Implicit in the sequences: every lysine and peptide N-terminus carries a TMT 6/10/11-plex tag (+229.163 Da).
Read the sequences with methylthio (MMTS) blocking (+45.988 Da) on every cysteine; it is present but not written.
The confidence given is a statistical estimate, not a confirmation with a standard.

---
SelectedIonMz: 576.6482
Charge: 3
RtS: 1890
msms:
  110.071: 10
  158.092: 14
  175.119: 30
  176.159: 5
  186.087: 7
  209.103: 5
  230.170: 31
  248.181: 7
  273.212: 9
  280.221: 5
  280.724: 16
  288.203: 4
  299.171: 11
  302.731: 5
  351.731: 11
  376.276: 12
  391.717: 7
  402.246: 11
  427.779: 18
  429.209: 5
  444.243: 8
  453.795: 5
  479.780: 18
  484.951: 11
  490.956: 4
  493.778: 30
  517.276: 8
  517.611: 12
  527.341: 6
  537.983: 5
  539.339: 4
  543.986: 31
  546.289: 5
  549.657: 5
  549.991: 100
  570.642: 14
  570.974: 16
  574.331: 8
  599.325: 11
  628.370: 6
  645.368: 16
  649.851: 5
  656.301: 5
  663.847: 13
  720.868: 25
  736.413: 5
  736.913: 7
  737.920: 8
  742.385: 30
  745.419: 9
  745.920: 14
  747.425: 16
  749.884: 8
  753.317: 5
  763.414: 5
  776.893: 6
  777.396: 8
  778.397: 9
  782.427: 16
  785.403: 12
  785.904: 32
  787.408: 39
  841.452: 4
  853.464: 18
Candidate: Y[+79.9663]GKVPNENIR, confident, 99%
Modifications: phosphorylation on Y1
Elemental formula: C68[13C]8H125N18[15N]2O23P
Precursor mass error: +3.2 ppm
Matched intensity: 33%
Organism: Mus musculus
Observed mass: 1726.923 Da
Peak labels:
precursor-H3PO4³⁺ 543.986
whole tag 230.170
b4²⁺ 493.778
y6 742.385
y1 175.119
b8²⁺ 720.868
precursor-NH3³⁺ 570.974
y1-NH3 158.092
precursor-H2O³⁺ 570.642
b7²⁺ 663.847
y3 402.246
b6²⁺ 599.325
b3²⁺ 444.243
y9²⁺ 628.370
y2 288.203
y7 841.452

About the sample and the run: The biological source of the sample is Mus musculus. The sample: strain: C57BL/6J; material: quadriceps muscle; extract: TiO2 phosphopeptide enrichment (acetyl-lysine flow-through); sex: male; mixed groups: young, aged, aged + Corylin, pooled reference. Protein digestion was performed with trypsin. Acquisition instrument: Orbitrap Fusion Lumos.